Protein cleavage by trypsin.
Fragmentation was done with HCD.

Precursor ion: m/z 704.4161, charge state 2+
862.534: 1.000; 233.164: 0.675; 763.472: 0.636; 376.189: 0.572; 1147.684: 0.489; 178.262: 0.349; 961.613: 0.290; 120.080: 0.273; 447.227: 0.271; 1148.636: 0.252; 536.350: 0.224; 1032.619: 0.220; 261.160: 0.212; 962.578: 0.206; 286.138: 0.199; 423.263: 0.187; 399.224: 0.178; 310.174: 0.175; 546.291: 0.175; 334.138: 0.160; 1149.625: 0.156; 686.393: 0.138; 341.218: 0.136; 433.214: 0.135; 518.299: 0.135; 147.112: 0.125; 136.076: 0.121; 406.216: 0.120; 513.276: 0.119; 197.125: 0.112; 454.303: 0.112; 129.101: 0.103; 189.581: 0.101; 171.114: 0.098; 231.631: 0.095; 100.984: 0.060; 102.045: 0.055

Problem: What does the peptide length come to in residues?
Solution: It has 13 residues.

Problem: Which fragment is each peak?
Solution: 120.080 immonium F, 129.101 y1-H2O+, 136.076 immonium Y, 147.112 y1+, 171.114 internal AV, 233.164 a2+, 261.160 b2+, 286.138 internal DAV, 310.174 y2+, 334.138 internal FDA, 341.218 internal GAVL, 376.189 b3+, 423.263 y3+, 447.227 b4+, 518.299 a5+, 536.350 y4+, 546.291 b5+, 763.472 y7+, 862.534 y8+, 961.613 y9+, 1147.684 y11+

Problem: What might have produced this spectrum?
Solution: LFDAVVGAVLLYK
ID confidence: very strong

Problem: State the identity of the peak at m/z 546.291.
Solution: mz=546.291; ion=b5+; description=the first 5 residues (LFDAV), charge 1+